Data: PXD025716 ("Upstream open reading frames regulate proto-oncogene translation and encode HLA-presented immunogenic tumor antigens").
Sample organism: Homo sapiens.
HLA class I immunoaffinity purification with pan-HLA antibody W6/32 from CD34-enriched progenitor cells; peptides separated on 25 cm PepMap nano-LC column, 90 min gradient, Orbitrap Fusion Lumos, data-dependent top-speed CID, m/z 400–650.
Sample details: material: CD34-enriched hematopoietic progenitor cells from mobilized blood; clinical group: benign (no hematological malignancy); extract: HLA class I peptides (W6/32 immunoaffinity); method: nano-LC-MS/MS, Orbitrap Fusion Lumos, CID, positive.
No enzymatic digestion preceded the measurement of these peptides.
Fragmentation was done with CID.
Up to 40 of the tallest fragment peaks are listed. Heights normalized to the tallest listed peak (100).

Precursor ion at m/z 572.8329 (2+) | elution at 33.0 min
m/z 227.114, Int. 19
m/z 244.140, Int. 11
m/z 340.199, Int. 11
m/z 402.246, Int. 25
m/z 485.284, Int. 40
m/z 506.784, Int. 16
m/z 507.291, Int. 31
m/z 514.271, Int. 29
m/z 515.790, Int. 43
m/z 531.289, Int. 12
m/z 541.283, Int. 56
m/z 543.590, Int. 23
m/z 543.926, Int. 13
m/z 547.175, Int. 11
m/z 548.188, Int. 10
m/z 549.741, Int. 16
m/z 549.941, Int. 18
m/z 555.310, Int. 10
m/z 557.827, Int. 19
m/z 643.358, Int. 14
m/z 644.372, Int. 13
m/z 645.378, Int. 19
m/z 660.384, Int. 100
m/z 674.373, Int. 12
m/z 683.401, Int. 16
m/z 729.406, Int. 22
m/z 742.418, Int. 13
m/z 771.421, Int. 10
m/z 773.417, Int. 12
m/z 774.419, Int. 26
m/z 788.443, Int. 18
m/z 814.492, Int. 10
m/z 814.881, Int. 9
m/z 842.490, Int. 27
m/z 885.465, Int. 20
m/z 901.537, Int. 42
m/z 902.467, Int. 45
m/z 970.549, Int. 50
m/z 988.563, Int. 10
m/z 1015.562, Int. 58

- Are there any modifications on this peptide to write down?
  Negative.

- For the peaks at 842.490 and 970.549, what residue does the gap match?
  The gap amounts to 128.059; the matching residue is glutamine (Q) at residue mass 128.059.

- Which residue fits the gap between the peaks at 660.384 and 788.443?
  A gap of 128.059 fits glutamine (Q), residue mass 128.059.

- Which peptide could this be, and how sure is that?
  SRLQPFLQR
Estimated confidence: 99%
Competing matches: none in contention

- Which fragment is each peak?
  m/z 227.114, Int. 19 b2-NH3
m/z 244.140, Int. 11 b2
m/z 340.199, Int. 11 b3-NH3
m/z 402.246, Int. 25 ?
m/z 485.284, Int. 40 b4
m/z 506.784, Int. 16 ?
m/z 507.291, Int. 31 ?
m/z 514.271, Int. 29 ?
m/z 515.790, Int. 43 ?
m/z 531.289, Int. 12 ?
m/z 541.283, Int. 56 ?
m/z 543.590, Int. 23 ?
m/z 543.926, Int. 13 ?
m/z 547.175, Int. 11 ?
m/z 548.188, Int. 10 ?
m/z 549.741, Int. 16 ?
m/z 549.941, Int. 18 ?
m/z 555.310, Int. 10 ?
m/z 557.827, Int. 19 ?
m/z 643.358, Int. 14 y5-NH3
m/z 644.372, Int. 13 ?
m/z 645.378, Int. 19 ?
m/z 660.384, Int. 100 y5
m/z 674.373, Int. 12 ?
m/z 683.401, Int. 16 ?
m/z 729.406, Int. 22 b6
m/z 742.418, Int. 13 ?
m/z 771.421, Int. 10 y6-NH3
m/z 773.417, Int. 12 ?
m/z 774.419, Int. 26 ?
m/z 788.443, Int. 18 y6
m/z 814.492, Int. 10 a7
m/z 814.881, Int. 9 ?
m/z 842.490, Int. 27 b7
m/z 885.465, Int. 20 ?
m/z 901.537, Int. 42 ?
m/z 902.467, Int. 45 ?
m/z 970.549, Int. 50 b8
m/z 988.563, Int. 10 ?
m/z 1015.562, Int. 58 ?
Looks chimeric with: KLQELENRL, 2+, precursor 571.83. Ions: y3 402.246, y4 531.289, y5 644.372, y6 773.417